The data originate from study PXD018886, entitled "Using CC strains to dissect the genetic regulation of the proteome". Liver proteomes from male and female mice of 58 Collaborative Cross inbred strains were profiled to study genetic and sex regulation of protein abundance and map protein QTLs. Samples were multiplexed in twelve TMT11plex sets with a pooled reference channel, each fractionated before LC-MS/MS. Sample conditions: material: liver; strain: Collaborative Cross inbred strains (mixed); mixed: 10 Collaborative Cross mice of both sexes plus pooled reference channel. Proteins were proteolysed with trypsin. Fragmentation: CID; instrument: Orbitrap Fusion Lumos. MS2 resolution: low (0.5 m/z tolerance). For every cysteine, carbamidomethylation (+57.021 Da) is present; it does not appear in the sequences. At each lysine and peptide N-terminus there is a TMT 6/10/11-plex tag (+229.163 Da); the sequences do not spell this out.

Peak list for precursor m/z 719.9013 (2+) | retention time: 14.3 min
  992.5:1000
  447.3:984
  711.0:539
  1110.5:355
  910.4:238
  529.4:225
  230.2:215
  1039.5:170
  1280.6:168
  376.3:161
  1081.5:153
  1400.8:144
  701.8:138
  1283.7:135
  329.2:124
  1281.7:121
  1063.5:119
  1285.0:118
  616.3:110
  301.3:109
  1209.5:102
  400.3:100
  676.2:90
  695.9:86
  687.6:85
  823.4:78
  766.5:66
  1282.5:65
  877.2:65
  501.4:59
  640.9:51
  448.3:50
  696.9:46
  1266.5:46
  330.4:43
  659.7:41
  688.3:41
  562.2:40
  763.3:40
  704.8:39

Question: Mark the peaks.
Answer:
376.3 y1 +K
447.3 y2 +A
562.2 y3 +D
676.2 y4 +N
823.4 y5 +F
910.4 y6 +S
1039.5 y7 +E
1110.5 y8 +A
329.2 b1 +V
400.3 b2 +A
529.4 b3 +E
616.3 b4 +S
763.3 b5 +F
877.2 b6 +N
992.5 b7 +D
1063.5 b8 +A
301.3 a1
501.4 a3
711.0 parent-18^2
448.3 y2 M+1

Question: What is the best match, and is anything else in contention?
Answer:
#1 VAESFNDAK (very strong)

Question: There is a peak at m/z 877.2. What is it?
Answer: The peak at m/z 877.2 is assigned to b6, which represents the first 6 residues (VAESFN), charge 1+.